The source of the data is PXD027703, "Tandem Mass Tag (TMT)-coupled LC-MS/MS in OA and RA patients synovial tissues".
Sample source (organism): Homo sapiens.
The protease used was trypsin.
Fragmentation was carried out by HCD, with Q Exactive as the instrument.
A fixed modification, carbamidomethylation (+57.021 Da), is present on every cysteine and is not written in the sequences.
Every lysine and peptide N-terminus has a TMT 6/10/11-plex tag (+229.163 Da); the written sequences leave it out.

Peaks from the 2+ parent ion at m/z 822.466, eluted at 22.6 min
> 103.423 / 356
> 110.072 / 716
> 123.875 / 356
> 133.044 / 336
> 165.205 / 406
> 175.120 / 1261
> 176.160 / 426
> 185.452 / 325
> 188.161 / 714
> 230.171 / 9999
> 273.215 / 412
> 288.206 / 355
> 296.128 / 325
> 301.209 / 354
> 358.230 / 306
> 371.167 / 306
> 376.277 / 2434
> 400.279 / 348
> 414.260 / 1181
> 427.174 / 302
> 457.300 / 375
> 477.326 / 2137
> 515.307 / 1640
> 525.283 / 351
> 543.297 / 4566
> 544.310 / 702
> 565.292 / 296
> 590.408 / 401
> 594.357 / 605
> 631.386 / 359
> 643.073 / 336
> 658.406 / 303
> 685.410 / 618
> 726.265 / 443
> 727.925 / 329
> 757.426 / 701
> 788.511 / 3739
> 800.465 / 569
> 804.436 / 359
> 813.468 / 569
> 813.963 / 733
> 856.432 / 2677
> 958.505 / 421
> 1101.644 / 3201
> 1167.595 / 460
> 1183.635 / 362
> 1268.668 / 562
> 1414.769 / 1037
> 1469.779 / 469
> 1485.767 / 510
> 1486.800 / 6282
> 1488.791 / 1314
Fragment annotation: 376.277: y1, 477.326: y2, 590.408: y3, 788.511: y5, 1101.644: y8, 414.260: b2, 543.297: b3, 856.432: b6, 1167.595: b9, 1268.668: b10, 525.283: b3-H2O, 515.307: a3, 813.468: precursor-H2O 2+, 813.963: precursor-NH3 2+, 230.171: tag ion
Possible identities:
* PSEPSEPTITK (99%)
PTMs: only the fixed ones | Molecular formula: C67[13C]8H124N14[15N]2O24 | Explained intensity: 59% | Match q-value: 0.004 | Species: Homo sapiens